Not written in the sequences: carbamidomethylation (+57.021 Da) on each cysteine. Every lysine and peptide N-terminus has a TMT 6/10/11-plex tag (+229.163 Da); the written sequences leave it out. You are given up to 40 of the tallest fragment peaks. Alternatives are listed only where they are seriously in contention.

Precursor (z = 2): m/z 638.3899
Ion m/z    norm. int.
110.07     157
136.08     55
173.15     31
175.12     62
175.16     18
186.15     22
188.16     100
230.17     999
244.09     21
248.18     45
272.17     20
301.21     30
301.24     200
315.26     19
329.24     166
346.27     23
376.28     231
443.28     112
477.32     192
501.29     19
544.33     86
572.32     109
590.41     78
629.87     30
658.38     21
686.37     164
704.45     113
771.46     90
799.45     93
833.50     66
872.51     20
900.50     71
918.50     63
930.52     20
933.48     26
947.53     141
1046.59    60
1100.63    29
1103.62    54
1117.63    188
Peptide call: VNENLTK
How sure: 99%
Alternative assignments: n/a
Modified residues: only the fixed ones
Elemental formula: C50[13C]8H100N12[15N]2O17
Calculated mass: 1274.7600 Da
Share of listed intensity explained: 74%
Protein match: G2/mitotic-specific cyclin-B2 (CCNB2, O95067)
Species: Homo sapiens
Precursor neutral mass: 1274.765 Da
Order not shown by the fragments: none
Peak annotations: 230.17 intact tag | 244.09 int NE | 301.24 a1 | 329.24 b1 | 376.28 y1 | 443.28 b2 | 477.32 y2 | 544.33 a3 | 572.32 b3 | 590.41 y3 | 629.87 p-NH3++ | 686.37 b4 | 704.45 y4 | 771.46 a5 | 799.45 b5 | 833.50 y5 | 872.51 a6 | 900.50 b6 | 947.53 y6

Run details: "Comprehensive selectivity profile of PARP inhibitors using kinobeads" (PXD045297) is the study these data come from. Sample from Homo sapiens. Kinobeads competition pull-down with PARP inhibitors (olaparib, talazoparib, niraparib) in a lysate mix of human cell lines and placenta, in a 9-point dose-response with TMT quantification. The aim is to find kinase off-targets of each inhibitor. Sample conditions: material: lysate mix of HEK293, K-562, HepG2 cells and placenta; method: kinobeads pull-down, TMT labelled. Proteins were digested with trypsin.